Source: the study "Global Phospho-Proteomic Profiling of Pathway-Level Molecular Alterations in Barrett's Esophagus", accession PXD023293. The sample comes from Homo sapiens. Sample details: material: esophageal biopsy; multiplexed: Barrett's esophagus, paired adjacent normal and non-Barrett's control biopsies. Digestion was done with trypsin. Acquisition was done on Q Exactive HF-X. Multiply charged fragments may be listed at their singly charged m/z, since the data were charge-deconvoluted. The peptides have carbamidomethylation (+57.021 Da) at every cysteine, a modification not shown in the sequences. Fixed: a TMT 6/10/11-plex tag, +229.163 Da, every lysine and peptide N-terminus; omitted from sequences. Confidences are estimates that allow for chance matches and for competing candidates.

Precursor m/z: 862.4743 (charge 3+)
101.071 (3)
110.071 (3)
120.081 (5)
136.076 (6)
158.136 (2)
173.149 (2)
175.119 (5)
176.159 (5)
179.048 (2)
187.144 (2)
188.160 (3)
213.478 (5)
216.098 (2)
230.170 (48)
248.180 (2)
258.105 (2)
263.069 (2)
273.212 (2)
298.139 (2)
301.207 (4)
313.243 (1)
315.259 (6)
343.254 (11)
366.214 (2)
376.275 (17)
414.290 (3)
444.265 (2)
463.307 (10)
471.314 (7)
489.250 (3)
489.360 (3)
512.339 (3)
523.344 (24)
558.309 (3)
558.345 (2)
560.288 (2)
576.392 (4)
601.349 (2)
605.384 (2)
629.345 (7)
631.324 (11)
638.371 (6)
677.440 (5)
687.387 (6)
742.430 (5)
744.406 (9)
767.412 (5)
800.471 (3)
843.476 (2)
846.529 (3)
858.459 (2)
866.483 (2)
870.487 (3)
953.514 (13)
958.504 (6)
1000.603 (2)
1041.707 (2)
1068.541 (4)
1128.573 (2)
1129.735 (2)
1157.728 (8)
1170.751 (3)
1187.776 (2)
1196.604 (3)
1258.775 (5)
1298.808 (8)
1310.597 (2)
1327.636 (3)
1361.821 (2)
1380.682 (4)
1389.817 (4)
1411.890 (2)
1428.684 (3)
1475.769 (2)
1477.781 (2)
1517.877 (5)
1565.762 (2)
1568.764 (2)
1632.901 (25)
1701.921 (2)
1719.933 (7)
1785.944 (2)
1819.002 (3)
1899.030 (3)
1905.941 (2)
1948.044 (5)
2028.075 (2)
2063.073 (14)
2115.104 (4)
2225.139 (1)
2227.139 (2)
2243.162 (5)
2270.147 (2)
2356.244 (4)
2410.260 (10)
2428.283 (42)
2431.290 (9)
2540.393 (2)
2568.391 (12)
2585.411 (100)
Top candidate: LQSELKTMQDSVEDFK
Conf.: near certain, 99%
PTMs: only the fixed ones; Elemental formula: C105[13C]12H192N23[15N]3O36S; Calculated monoisotopic mass: 2584.4027 Da; Mass error: -0.6 ppm; Bond coverage: 15 of 15
Identified fragments:
376.275  y1
523.344  y2
638.371  y3
767.412  y4
866.483  y5
953.514  y6
1068.541  y7
1196.604  y8
1327.636  y9
1428.684  y10
1785.944  y11
1899.030  y12
2028.075  y13
2115.104  y14
2243.162  y15
343.254  b1
471.314  b2
558.345  b3
687.387  b4
800.471  b5
1157.728  b6
1258.775  b7
1389.817  b8
1517.877  b9
1632.901  b10
1719.933  b11
1819.002  b12
1948.044  b13
2063.073  b14
2225.139  y15-H2O
1701.921  b11-H2O
315.259  a1
1129.735  a6
1361.821  a8
2585.411  p
101.071  imm(Q)
120.081  imm(F)
230.170  whole tag